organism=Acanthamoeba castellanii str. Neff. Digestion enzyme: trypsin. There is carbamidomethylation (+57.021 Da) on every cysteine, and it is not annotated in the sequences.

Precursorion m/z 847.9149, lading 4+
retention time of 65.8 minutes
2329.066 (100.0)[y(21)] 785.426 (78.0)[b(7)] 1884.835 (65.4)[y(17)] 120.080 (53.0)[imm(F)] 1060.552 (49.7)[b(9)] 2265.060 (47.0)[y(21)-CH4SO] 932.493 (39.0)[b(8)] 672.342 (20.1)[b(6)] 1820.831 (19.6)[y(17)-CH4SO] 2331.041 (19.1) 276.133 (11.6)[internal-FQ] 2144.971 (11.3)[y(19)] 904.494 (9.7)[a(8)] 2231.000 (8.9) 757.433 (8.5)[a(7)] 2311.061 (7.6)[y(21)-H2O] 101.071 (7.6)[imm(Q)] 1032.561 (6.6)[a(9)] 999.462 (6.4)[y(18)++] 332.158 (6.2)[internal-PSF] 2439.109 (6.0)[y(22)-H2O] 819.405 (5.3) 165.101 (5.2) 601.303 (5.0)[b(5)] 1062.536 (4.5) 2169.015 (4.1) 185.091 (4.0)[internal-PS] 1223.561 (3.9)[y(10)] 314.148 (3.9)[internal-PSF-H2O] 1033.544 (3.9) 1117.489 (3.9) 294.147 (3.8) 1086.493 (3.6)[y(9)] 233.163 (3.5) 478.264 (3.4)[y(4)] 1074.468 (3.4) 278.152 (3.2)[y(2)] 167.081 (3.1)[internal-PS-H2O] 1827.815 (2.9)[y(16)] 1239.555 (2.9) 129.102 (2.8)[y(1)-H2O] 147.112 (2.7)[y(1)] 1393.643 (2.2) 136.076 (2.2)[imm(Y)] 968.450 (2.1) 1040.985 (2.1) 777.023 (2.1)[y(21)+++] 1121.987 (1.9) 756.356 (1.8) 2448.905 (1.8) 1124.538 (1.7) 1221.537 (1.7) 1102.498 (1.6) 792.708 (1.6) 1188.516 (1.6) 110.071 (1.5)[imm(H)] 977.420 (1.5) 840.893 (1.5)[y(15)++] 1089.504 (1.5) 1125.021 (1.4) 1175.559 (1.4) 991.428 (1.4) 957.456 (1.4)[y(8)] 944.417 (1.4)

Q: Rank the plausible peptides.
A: FRAPEALFQPSFLGM[+15.9949]ESAGIHETTYNSIMK (prob. 0.95)

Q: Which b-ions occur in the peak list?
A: b5, b6, b7, b8 and b9.

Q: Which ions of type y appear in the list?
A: y1, y2, y4, y8, y9, y10, y15, y16, y17, y18, y19 and y21.

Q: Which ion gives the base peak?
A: You are looking at y(21) at m/z 2329.066, which corresponds to the last 21 residues (PSFLGMESAGIHETTYNSIMK), charge 1+.

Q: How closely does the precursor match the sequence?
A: The m/z should be 847.9140 in theory, so the error is +1.1 ppm.